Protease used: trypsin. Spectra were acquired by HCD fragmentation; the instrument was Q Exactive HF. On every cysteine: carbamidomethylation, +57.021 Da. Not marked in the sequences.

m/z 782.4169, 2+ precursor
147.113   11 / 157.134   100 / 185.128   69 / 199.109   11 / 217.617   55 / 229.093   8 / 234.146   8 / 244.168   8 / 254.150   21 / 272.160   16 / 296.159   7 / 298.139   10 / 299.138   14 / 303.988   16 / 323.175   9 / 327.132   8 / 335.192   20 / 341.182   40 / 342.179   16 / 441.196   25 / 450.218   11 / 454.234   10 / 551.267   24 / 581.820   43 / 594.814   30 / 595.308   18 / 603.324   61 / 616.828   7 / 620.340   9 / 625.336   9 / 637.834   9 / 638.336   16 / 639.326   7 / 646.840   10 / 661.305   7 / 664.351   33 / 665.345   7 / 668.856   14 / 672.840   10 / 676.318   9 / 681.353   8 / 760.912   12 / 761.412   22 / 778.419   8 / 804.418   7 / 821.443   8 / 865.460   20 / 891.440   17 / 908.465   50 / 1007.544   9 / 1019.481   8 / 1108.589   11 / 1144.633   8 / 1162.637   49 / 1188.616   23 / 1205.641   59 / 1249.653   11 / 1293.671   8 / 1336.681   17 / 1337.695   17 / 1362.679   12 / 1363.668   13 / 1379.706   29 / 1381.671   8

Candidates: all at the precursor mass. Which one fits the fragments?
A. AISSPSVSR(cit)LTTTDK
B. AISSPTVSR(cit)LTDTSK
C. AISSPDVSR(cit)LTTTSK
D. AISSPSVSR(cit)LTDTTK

Candidate B. Matched fragment ions of the b and y series: 8 for A, 16 for B, 10 for C and 8 for D.

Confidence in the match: probable
Peaks accounted for: 147.113 y1, 234.146 y2, 335.192 y3, 450.218 y4, 551.267 y5, 664.351 y6, 821.443 y7, 908.465 y8, 1007.544 y9, 1108.589 y10, 1205.641 y11, 603.324 y11++, 646.840 y12++, 1379.706 y13, 185.128 b2, 272.160 b3, 804.418 y7-NH3, 891.440 y8-NH3, 1188.616 y11-NH3, 594.814 y11-NH3++, 637.834 y12-H2O++, 1362.679 y13-NH3, 681.353 y13-H2O++, 254.150 b3-H2O, 341.182 b4-H2O, 157.134 a2, 244.168 a3, 199.109 int PT